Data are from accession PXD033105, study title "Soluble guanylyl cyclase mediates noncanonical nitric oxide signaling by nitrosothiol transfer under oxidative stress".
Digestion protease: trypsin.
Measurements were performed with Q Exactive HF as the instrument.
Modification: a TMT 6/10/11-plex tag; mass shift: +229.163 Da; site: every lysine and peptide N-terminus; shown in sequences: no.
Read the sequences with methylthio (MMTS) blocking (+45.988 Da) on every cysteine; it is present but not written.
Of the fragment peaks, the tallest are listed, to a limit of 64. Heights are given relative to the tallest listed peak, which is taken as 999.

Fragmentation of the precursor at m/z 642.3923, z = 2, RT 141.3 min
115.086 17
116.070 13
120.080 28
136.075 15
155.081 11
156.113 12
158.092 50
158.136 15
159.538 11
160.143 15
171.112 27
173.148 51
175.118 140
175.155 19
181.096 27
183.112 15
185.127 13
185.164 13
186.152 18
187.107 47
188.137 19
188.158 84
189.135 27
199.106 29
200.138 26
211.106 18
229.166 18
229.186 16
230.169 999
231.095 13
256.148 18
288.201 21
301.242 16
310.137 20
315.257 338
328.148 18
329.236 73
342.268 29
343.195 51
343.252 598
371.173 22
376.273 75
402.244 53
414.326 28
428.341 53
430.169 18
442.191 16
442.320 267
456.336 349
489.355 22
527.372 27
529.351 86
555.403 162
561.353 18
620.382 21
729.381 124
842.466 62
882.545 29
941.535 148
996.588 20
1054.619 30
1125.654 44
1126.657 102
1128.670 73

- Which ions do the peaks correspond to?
  m/z 175.118: y1
m/z 288.201: y2
m/z 402.244: y3
m/z 729.381: y6
m/z 842.466: y7
m/z 941.535: y8
m/z 343.252: b1
m/z 442.320: b2
m/z 555.403: b3
m/z 882.545: b6
m/z 996.588: b7
m/z 158.092: y1-NH3
m/z 315.257: a1
m/z 414.326: a2
m/z 171.112: internal-PT-CO
m/z 181.096: internal-PT-H2O
m/z 199.106: internal-PT
m/z 231.095: internal-TE
m/z 310.137: internal-PTE-H2O
m/z 328.148: internal-PTE
m/z 442.191: internal-PTEN
m/z 230.169: cleaved tag

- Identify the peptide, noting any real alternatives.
  IVIPTENIR (0.95)